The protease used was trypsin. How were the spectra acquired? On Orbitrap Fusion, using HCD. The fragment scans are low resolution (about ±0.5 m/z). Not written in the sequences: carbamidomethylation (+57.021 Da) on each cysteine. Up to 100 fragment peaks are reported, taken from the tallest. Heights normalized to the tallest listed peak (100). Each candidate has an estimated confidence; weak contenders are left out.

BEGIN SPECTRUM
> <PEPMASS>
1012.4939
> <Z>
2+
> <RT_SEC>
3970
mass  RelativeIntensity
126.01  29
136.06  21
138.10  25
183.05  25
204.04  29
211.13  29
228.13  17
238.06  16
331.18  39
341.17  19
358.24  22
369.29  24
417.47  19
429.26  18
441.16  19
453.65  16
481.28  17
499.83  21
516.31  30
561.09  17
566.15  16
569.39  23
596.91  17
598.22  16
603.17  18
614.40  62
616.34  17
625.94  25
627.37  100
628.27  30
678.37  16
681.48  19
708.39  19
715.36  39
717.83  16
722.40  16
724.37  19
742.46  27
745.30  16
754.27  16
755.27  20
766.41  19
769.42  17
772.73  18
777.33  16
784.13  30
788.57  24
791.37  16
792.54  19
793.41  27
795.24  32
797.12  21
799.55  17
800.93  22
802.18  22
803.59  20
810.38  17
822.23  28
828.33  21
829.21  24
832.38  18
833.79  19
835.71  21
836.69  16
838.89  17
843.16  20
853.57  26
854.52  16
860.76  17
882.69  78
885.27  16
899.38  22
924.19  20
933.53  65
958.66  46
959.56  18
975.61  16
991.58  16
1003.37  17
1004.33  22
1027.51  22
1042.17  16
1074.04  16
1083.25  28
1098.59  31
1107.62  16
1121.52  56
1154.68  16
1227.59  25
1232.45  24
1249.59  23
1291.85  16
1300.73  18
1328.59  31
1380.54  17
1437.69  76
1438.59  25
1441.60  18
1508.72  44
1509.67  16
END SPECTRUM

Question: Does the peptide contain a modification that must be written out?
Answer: No modifications to list.

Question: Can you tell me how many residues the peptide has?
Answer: 19 residues.

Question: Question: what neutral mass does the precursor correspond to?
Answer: 2022.973 Da, the result of (m/z minus 1.00728) times 2.

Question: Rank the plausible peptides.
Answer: ASPLFAGMQYSEDPAQIAK (confidence 99%)

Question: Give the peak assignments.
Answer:
136.06,immonium Y
228.13,a(3)
238.06,b(3)-H2O
331.18,y(3)
341.17,a(4)
369.29,b(4)
516.31,b(5)
569.39,b(6)-H2O
616.34,a(7)
627.37,y(6)
628.27,y(6) iso1
724.37,y(7)-H2O
742.46,y(7)
933.53,y(17)++
958.66,y(9)
959.56,y(9) iso1
1003.37,precursor-H2O++
1121.52,y(10)
1249.59,y(11)
1380.54,y(12) or b(13)-NH3
1437.69,y(13)
1438.59,y(13) iso1
1508.72,y(14)
1509.67,y(14) iso1

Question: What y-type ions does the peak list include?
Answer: y3, y6, y7, y9, y10, y11, y13, y14 and y17.

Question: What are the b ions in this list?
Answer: b4 and b5.

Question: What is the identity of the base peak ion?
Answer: That's y(6) at m/z 627.37, in other words the last 6 residues (PAQIAK), charge 1+.

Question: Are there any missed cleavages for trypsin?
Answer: None.